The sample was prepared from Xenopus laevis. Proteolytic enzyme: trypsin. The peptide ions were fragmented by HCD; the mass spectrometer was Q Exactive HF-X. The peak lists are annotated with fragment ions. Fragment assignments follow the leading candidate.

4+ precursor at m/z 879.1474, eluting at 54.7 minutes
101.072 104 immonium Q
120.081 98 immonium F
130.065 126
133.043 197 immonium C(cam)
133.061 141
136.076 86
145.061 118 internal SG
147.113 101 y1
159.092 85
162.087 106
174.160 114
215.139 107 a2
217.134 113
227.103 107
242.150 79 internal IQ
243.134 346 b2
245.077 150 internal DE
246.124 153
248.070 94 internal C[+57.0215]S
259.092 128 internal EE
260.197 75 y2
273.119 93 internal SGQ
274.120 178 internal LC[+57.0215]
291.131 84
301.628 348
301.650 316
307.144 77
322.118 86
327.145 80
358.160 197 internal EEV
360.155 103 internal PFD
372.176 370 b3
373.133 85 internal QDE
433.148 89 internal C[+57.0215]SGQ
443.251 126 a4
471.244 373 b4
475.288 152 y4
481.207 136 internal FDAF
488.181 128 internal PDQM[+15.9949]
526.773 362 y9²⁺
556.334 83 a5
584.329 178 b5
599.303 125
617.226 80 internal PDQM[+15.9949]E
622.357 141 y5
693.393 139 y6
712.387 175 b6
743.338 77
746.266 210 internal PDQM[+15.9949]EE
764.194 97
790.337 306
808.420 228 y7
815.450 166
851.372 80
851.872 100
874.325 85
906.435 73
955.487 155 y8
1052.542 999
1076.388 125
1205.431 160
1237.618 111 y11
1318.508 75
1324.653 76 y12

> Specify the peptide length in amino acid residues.
It contains 30 residues.

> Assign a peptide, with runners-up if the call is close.
IEEVIQPDQM[+15.9949]EESQDELC[+57.0215]SGQPFDAFTNIK
ID confidence: 0.99